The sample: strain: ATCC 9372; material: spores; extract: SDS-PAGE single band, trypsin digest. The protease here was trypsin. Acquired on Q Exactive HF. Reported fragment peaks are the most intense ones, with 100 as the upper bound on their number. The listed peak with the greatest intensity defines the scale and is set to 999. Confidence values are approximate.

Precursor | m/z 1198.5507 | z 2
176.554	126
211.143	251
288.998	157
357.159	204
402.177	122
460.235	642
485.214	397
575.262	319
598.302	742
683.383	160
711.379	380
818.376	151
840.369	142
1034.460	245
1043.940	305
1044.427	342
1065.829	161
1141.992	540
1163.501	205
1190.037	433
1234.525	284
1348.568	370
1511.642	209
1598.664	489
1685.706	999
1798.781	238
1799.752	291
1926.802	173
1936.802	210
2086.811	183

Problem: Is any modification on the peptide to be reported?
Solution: Yep: carbamidomethylation on C4.

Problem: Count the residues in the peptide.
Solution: The peptide has 22 residues.

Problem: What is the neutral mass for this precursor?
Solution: 2395.087 Da, from (m/z − 1.00728) × 2.

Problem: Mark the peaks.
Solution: y15+ at 1685.706, b6+ at 598.302, y4+ at 460.235, y21++ at 1141.992, y14+ at 1598.664, p-NH3++ at 1190.037, internal PVC(cam)GA at 485.214, b7+ at 711.379, y12+ at 1348.568, y5+ at 575.262, y19++ at 1043.940, y11+ at 1234.525, b2+ at 211.143, y9+ at 1034.460, y16+ at 1798.781, y13+ at 1511.642, y10+ at 1163.501, internal PVC(cam) at 357.159, a7+ at 683.383, y7+ at 818.376, internal C(cam)GAI at 402.177

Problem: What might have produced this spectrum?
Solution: IPVC(cam)GAISSYNAESEKDDMGPR
Match probability: 0.99

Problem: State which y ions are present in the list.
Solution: y4, y5, y7, y9, y10, y11, y12, y13, y14, y15, y16, y19 and y21.

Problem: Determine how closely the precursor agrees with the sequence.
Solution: We calculate m/z 1198.5465, so the error is +3.5 ppm.

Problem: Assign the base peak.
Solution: The ion y15+ accounts for m/z 1685.706: the last 15 residues (SSYNAESEKDDMGPR), charge 1+.